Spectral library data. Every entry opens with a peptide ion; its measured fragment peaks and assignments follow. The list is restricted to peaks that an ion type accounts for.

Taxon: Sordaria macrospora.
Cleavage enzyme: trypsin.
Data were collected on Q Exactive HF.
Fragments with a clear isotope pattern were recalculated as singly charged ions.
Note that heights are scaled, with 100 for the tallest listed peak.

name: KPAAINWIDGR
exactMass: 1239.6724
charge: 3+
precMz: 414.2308
mass: [86.097, 87.056, 141.103, 158.092, 159.092, 169.097, 175.119, 215.115, 226.155, 232.141, 240.134, 297.191, 301.132, 315.156, 330.140, 347.168, 353.218, 368.229, 453.316, 460.252, 481.315, 578.330, 595.355, 646.333, 781.440]
int: [61, 7, 3, 13, 65, 9, 18, 6, 11, 82, 26, 3, 3, 7, 3, 100, 4, 21, 3, 40, 21, 13, 22, 16, 16]
annotation: ["Imm-L/I", "Imm-N", "internal PA-28", "y1-17", "Imm-W", "internal PA", "y1", "y2-17", "b2", "y2", "internal PAA", "b3", "internal NW", "y5-17^2+", "y3-17", "y3", "internal PAAI", "b4", "a5", "y4", "b5", "b6-17", "b6", "y5", "b7"]
Match probability: 99%

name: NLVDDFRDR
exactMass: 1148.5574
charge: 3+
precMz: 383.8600
mass: [86.097, 87.056, 112.087, 120.081, 158.093, 175.119, 185.166, 200.139, 213.158, 223.628, 228.134, 288.649, 290.146, 593.315, 708.343, 806.347, 823.369, 922.439, 1035.526]
int: [35, 3, 2, 22, 2, 19, 12, 27, 2, 2, 4, 5, 3, 100, 29, 4, 49, 53, 9]
annotation: ["Imm-L/I", "a1", "Imm-R-17", "Imm-F", "y1-17", "y1", "internal LV-28", "a2", "internal LV", "y3^2+", "b2", "y4-17^2+", "y2", "y4", "y5", "y6-17", "y6", "y7", "y8"]
Match probability: 99%

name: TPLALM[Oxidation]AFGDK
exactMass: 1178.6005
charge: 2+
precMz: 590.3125
mass: [84.082, 86.097, 120.081, 129.103, 130.086, 147.113, 171.113, 199.108, 282.182, 294.181, 312.196, 319.162, 383.229, 466.231, 537.268, 620.305, 684.304, 797.390, 804.433, 868.426, 917.512, 981.508, 1078.563]
int: [15, 100, 27, 21, 8, 18, 24, 21, 9, 7, 9, 11, 9, 8, 12, 7, 11, 13, 52, 36, 19, 19, 25]
annotation: ["Imm-K-17", "Imm-L/I", "Imm-F", "y1-18", "y1-17", "y1", "a2", "b2", "internal PLA", "b3-18", "b3", "y3", "b4", "y4", "y5", "y6-64", "y6", "y7", "y8-64", "y8", "y9-64", "y9", "y10"]
Match probability: 90%